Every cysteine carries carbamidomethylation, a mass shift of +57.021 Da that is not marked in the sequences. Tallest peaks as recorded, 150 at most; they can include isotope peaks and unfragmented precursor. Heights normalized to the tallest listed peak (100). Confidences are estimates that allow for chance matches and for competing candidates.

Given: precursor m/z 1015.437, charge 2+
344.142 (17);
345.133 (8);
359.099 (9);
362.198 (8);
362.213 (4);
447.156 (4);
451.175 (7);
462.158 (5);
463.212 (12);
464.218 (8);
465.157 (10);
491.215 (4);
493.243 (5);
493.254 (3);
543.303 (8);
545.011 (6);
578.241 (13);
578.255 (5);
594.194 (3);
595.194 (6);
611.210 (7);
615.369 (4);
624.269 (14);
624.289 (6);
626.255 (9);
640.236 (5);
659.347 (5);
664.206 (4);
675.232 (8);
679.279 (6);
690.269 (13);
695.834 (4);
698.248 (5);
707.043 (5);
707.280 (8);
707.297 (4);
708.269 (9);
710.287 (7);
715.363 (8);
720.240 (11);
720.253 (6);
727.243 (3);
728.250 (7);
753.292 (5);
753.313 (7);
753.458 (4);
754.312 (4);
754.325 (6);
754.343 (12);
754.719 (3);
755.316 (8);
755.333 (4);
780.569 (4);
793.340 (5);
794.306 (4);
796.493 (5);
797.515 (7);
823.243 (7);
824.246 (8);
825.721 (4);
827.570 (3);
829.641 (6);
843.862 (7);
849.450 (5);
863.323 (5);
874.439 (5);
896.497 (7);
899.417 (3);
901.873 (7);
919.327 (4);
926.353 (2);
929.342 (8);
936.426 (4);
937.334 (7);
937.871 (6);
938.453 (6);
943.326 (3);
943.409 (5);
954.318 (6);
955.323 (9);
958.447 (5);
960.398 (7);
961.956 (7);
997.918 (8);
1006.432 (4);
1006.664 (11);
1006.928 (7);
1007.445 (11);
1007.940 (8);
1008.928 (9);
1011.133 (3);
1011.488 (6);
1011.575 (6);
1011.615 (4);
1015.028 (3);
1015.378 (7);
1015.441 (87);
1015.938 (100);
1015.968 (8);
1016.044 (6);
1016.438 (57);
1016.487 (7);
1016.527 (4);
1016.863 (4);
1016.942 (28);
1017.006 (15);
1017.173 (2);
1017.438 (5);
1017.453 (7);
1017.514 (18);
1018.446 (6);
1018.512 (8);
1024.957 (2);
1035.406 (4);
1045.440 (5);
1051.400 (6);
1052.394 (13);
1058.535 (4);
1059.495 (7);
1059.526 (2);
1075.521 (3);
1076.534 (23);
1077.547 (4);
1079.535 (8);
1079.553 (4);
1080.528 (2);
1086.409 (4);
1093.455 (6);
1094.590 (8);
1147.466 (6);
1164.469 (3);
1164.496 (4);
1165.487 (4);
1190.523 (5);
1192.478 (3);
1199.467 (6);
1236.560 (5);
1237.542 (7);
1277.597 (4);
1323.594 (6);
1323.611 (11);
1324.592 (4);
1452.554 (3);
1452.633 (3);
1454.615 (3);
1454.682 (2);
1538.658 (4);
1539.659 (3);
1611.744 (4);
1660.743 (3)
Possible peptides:
1) IDDFSESCPLLEMMTNK	high
Modifications: only the fixed ones
Chemical formula: C85H136N20O31S3
Calculated monoisotopic mass: 2028.8843 Da
Bonds covered: 12 of 16
Stretches of unproven order: I1-D3, T15-K17
Peak assignments:
  344.142 b3
  362.198 y3
  463.212 a4
  491.215 b4
  493.243 y4
  578.241 b5
  624.289 y5
  707.280 b6
  753.313 y6
  754.312 y6+i
  794.306 b7
  843.862 y14(2+)
  1006.432 parent-H2O(2+)
  1006.928 parent-NH3(2+)
  1015.441 parent(2+)
  1015.938 parent(2+)+i
  1016.438 parent(2+)+2i
  1051.400 b9
  1058.535 y9-H2O
  1059.495 y9-NH3
  1076.534 y9
  1077.547 y9+i
  1164.469 b10
  1236.560 y10
  1323.611 y11
  1452.633 y12

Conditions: Sample conditions: organism: Macaca fascicularis; material: sperm. Protease: trypsin. Which instrument? timsTOF Pro.